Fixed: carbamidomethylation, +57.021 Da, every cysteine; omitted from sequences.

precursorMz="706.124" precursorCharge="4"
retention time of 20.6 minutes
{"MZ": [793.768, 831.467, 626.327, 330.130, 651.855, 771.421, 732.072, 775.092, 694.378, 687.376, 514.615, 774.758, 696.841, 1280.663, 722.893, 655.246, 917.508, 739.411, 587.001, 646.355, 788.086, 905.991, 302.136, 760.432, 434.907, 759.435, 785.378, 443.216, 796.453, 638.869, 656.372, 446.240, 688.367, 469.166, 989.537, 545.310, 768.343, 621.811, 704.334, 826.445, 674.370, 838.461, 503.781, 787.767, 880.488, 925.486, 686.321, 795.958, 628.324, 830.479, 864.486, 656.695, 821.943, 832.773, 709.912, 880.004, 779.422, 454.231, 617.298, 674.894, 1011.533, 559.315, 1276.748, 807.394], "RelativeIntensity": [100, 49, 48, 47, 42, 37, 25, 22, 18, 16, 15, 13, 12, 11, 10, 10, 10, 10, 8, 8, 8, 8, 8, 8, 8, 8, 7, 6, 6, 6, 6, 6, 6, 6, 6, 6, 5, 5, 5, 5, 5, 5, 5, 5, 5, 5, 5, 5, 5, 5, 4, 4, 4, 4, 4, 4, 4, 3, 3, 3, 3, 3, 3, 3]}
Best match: DDVLGQLNRPATPAAPAQPAGPRPNAAR
P(correct): 99%
Other contenders: none in contention
Modified residues: none; Chemical formula: C120H197N41O38; Source protein: Dihydrolipoyllysine-residue succinyltransferase component of 2-oxoglutarate dehydrogenase complex (sucB, Q1CZK2); Protein positions: 141-168; Species: Myxococcus xanthus; Measured neutral mass: 2820.467 Da
Annotated peaks: 302.136 -> a3, 330.130 -> b3, 434.907 -> y13^3, 443.216 -> b4, 503.781 -> y10^2, 514.615 -> y16^3, 651.855 -> y13^2, 687.376 -> y14^2, 694.378 -> y21^3, 722.893 -> y15^2, 732.072 -> y22^3, 771.421 -> y16^2, 774.758 -> y23^3, 775.092 -> y23^3 isotope, 793.768 -> y24^3, 821.943 -> y17^2, 831.467 -> y25^3, 838.461 -> y8, 864.486 -> y26^3, 905.991 -> y19^2, 989.537 -> y10-NH3, 1011.533 -> b9, 1280.663 -> b12

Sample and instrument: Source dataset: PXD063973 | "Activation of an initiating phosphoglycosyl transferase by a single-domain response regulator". The sample derives from Myxococcus xanthus DK 1622. The sample: strain: DK1622 background; material: cells. The proteins had been digested by trypsin. Data were collected with HCD fragmentation on Orbitrap Exploris 480.